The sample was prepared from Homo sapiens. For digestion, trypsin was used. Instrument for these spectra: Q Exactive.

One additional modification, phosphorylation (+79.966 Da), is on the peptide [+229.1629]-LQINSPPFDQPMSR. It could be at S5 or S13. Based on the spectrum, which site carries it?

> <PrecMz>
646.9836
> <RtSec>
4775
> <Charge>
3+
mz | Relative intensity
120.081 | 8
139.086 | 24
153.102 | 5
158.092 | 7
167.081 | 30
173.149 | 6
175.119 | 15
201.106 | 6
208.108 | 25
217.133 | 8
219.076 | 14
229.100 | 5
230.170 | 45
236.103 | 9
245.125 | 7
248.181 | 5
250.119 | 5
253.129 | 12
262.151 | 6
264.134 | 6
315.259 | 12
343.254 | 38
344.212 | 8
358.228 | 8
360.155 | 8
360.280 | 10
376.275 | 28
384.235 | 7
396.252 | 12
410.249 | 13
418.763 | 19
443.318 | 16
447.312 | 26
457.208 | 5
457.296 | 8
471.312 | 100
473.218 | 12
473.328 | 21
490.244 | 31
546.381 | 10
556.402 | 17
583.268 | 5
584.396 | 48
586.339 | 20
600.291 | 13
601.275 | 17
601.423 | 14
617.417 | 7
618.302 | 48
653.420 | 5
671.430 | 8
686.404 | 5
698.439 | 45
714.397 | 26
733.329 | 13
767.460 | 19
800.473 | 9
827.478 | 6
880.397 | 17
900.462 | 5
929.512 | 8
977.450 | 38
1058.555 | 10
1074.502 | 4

Answer: S5 ([+229.1629]-LQINS[+79.9663]PPFDQPMSR). The observation of y4 at 490.244, y5 at 618.302 and y8 at 977.450 is consistent with S5 and inconsistent with S13.

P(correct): 0.99
Marked peaks:
mz,ion
120.081,Imm-F
158.092,y1-17
175.119,y1
201.106,int. PM-28
229.100,int. PM
230.170,tag ion
245.125,y2-17
262.151,y2
315.259,a1
343.254,b1
360.155,int. PFD
443.318,a2
457.208,int. PPFD
471.312,b2
473.218,y4-17
490.244,y4
556.402,a3
584.396,b3
600.291,y5-18
601.275,y5-17
618.302,y5
698.439,b4
733.329,y6
767.460,b5-98
880.397,y7
977.450,y8
1074.502,y9